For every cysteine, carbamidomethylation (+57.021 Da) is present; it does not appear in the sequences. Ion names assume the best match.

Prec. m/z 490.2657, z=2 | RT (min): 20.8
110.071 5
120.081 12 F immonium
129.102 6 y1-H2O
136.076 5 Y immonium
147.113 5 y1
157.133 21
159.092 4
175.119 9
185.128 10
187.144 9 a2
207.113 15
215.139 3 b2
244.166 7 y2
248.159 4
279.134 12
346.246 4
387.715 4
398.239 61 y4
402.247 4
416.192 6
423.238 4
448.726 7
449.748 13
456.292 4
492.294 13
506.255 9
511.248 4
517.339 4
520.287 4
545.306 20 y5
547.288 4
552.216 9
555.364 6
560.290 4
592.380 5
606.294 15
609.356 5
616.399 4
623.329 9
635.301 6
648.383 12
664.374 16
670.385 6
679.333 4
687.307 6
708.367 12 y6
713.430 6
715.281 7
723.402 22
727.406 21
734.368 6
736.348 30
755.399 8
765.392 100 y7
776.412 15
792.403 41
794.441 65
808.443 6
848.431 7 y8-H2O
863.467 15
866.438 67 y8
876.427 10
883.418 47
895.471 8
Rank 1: LTGYFPGPK - high, 99%
Mods: none; Chemical formula: C48H70N10O12; Calculated monoisotopic mass: 978.5175 Da; Share of listed intensity explained: 35%; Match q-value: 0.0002; Source protein: E2 ubiquitin-conjugating enzyme (PPAR00522_LOCUS8571, A0A7S0V1Z9); Neutral mass: 978.517 Da; Order taken from the database: P6-G7

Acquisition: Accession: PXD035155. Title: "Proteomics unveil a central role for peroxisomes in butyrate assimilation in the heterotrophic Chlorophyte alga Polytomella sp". organism=Polytomella sp. SAG 198.80. Sample details: strain: SAG 198.80; material: cells; medium: HBP medium with butyrate (1 gC/L); time: exponential growth phase. Proteolytic enzyme: trypsin. For these measurements the instrument was Q Exactive HF.